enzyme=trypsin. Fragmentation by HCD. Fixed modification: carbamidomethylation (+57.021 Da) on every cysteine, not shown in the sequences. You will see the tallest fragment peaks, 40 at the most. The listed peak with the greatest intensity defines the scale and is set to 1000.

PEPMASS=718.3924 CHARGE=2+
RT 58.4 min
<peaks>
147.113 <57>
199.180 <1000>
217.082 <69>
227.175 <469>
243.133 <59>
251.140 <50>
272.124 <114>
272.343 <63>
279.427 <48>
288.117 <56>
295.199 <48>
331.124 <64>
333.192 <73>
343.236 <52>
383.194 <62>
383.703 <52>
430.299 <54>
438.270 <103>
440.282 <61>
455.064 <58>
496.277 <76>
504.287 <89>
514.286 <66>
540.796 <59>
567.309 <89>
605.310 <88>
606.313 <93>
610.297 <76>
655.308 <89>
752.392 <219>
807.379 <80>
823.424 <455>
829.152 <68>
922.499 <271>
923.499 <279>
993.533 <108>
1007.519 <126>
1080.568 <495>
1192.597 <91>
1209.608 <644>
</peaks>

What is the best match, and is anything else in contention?
1. LIESAVANAEYKK (0.99)

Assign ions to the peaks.
- 147.113: y1
- 438.270: y3
- 567.309: y4
- 752.392: y6
- 823.424: y7
- 922.499: y8
- 993.533: y9
- 1080.568: y10
- 1209.608: y11
- 605.310: y11^2
- 227.175: b2
- 514.286: b5
- 496.277: b5-18
- 199.180: a2
- 217.082: int. ES
- 243.133: int. IE
- 288.117: int. ESA
- 923.499: y8 iso1

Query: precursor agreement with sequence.
Calculated m/z 718.3932 implies an error of -1.1 ppm.